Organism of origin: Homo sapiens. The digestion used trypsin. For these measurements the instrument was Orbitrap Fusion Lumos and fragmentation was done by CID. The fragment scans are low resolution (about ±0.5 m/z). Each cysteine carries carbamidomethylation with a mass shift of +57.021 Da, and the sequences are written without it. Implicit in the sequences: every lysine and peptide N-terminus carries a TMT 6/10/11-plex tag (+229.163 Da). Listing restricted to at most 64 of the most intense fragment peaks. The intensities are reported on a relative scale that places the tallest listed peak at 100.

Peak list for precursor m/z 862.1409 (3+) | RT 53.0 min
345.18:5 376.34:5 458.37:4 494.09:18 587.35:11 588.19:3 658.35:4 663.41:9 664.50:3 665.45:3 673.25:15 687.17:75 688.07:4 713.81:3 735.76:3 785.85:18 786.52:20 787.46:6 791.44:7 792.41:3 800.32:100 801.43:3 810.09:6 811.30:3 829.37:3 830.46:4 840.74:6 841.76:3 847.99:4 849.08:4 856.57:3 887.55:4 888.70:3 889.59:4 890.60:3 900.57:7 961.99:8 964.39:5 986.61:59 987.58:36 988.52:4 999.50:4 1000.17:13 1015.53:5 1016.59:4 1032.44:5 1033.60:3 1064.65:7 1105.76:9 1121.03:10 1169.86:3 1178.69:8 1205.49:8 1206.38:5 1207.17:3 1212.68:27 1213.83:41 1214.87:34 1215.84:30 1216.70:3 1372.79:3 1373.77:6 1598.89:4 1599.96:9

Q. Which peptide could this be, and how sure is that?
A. DIEAQTQKPEPPESAEK
Assignment confidence: 99%

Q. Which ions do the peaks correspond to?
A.
  800.32 b10^2+
  687.17 b8^2+
  986.61 y7
  987.58 y7 iso1
  1212.68 y9
  786.52 b5
  494.09 y7^2+
  785.85 y10^2+
  587.35 b3
  1121.03 y16^2+
  663.41 y4
  961.99 b13^2+
  787.46 b5 iso1
  345.18 b1
  1015.53 b7
  376.34 y1
  889.59 y6
  658.35 b4
  1598.89 b10
  887.55 b6
  1016.59 b7 iso1
  458.37 b2
  999.50 y14^2+
  1372.79 b8
  664.50 y4 iso1
  588.19 b3 iso1
  888.70 b6 iso1

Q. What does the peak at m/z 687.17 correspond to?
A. m/z 687.17 is assigned as b8^2+, that is, the first 8 residues (DIEAQTQK), charge 2+.

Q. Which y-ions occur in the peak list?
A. y1, y4, y6, y7, y9, y10, y14 and y16.

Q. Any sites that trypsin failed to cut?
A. No, none.

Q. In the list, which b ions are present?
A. b1, b2, b3, b4, b5, b6, b7, b8, b10 and b13.